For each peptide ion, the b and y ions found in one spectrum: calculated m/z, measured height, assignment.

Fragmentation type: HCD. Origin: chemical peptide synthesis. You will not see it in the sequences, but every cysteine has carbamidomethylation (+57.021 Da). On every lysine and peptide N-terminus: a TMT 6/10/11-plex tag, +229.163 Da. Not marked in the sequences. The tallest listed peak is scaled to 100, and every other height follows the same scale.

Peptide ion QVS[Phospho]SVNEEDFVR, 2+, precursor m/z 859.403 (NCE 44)
175.119  100% y1;
358.229  93% b1;
421.256  92% y3;
457.297  25% b2;
536.283  21% y4;
665.325  16% y5;
274.187  13% y2;
908.411  5% y7;
794.368  3% y6

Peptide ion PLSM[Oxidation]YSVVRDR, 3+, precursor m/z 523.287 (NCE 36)
674.374  100% b4;
175.119  86% y1;
527.339  29% b3;
440.307  17% b2;
697.371  16% b10²⁺;
644.384  9% y5;
447.743  8% y7²⁺;
290.146  7% y2;
322.696  7% y5²⁺;
731.416  7% y6;
924.470  7% b6;
366.212  5% y6²⁺;
545.315  5% y4;
639.858  3% b9²⁺;
837.438  3% b5;
894.479  3% y7;
223.627  2% y3²⁺;
273.161  2% y4²⁺;
327.223  2% b1;
1023.538  2% b7

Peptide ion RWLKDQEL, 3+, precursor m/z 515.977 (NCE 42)
579.363  100% b5²⁺;
132.102  58% y1;
193.639  37% b1²⁺;
685.435  37% b3;
521.850  16% b4²⁺;
643.393  16% b6²⁺;
343.221  11% b3²⁺;
572.351  11% b2;
861.488  11% y5;
286.679  5% b2²⁺;
1160.651  5% y7

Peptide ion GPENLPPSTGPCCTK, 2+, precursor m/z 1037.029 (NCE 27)
740.414  100% b5;
1333.644  58% y10;
627.330  23% b4;
667.326  16% y10²⁺;
951.459  15% y6;
513.287  10% b3;
894.438  10% y5;
376.276  9% y1;
1236.591  8% y9;
837.467  7% b6;
1122.599  7% b9;
287.192  6% b1;
893.937  6% y14²⁺;
1052.507  5% y7;
477.323  4% y2;
1021.552  4% b8;
1446.728  4% y11;
637.354  3% y3;
1139.539  3% y8;
1179.621  2% b10;
1560.771  2% y12

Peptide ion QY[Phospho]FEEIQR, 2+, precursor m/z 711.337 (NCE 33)
175.119  100% y1;
1006.412  68% b5;
416.262  47% y3;
358.229  33% b1;
877.369  33% b4;
545.304  32% y4;
748.327  30% b3;
1247.555  30% b7;
303.178  29% y2;
1119.496  27% b6;
674.347  14% y5;
601.258  13% b2;
1064.445  11% y7;
821.415  10% y6

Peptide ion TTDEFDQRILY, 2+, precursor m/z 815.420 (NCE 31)
692.409  100% y5;
938.430  88% b6;
547.292  29% b3;
611.799  19% b8²⁺;
1083.547  19% y8;
676.335  17% b4;
724.883  14% b10²⁺;
823.404  13% b5;
668.341  8% b9²⁺;
331.218  7% b1;
807.436  6% y6;
954.504  6% y7;
1299.622  6% y10;
1066.489  5% b7;
295.165  3% y2;
432.266  3% b2;
1198.574  3% y9;
564.350  2% y4;
182.081  1% y1

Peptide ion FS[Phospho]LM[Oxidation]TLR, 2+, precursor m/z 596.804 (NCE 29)
175.119  100% y1;
649.370  52% y5;
389.251  29% y3;
377.239  23% b1;
544.237  22% b2;
288.203  19% y2;
804.356  18% b4;
536.286  9% y4;
905.404  6% b5

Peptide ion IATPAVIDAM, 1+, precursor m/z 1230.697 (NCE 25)
515.339  100% b3;
782.497  73% b6;
1010.608  70% b8;
895.581  48% b7;
683.429  30% b5;
1081.646  29% b9;
716.365  28% y7;
414.291  27% b2;
343.254  22% b1;
817.412  7% y8;
888.450  4% y9;
449.206  1% y4;
548.275  1% y5

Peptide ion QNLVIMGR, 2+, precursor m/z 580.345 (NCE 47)
472.272  100% b2;
585.356  83% b3;
175.119  63% y1;
684.424  52% b4;
358.229  36% b1;
476.265  18% y4;
363.181  17% y3;
232.140  14% y2;
575.333  11% y5;
802.460  11% y7;
797.508  10% b5;
688.417  9% y6

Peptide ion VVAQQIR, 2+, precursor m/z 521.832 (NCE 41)
175.119  100% y1;
499.344  43% b3;
428.307  40% b2;
627.403  38% b4;
714.426  35% y6;
329.239  29% b1;
755.461  25% b5;
615.357  18% y5;
288.203  11% y2;
416.262  6% y3;
544.320  6% y4

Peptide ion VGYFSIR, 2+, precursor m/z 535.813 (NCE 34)
175.119  100% y1;
783.424  45% b5;
549.323  28% b3;
742.388  27% y6;
329.239  25% b1;
696.392  23% b4;
896.508  13% b6;
386.260  8% b2;
288.203  6% y2;
522.303  5% y4;
375.235  4% y3;
685.367  3% y5

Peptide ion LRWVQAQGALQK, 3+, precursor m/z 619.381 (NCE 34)
620.362  100% b9²⁺;
504.334  88% y2;
376.276  74% y1;
556.332  73% b7²⁺;
584.843  68% b8²⁺;
617.418  61% y3;
745.477  58% y5;
456.784  44% b5²⁺;
676.904  33% b10²⁺;
492.303  20% b6²⁺;
688.456  18% y4;
740.933  17% b11²⁺;
873.536  12% y6;
309.213  11% y3²⁺;
250.181  10% b2²⁺;
392.755  9% b4²⁺;
944.573  9% y7;
983.599  8% b6;
685.435  7% b3;
912.562  7% b5;
252.671  6% y2²⁺;
1239.716  6% b9;
499.355  5% b2;
784.503  5% b4;
1111.657  5% b7;
343.221  4% b3²⁺;
343.254  4% b1;
1352.800  4% b10;
437.271  3% y6²⁺;
757.444  3% y11²⁺;
1168.679  3% b8;
373.242  2% y5²⁺;
472.790  2% y7²⁺;
1072.631  2% y8

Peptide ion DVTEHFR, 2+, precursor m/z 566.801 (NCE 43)
674.356  100% b4;
175.119  70% y1;
345.197  53% b1;
459.246  38% y3;
788.405  38% y6;
545.313  36% b3;
444.266  26% b2;
406.211  23% b5²⁺;
322.187  15% y2;
811.415  12% b5;
689.337  9% y5;
588.289  6% y4;
479.745  3% b6²⁺

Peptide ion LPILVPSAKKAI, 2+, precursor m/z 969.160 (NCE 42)
343.254  100% b1;
1172.777  50% y7;
666.475  33% b4;
553.391  31% b3;
440.307  17% b2;
765.544  11% b5;
586.892  10% y7²⁺;
560.397  9% y3;
917.655  9% y4;
1271.845  8% y8;
1595.066  7% y11;
988.692  5% y5;
1384.929  4% y9;
636.426  3% y8²⁺;
1075.724  3% y6;
798.037  2% y11²⁺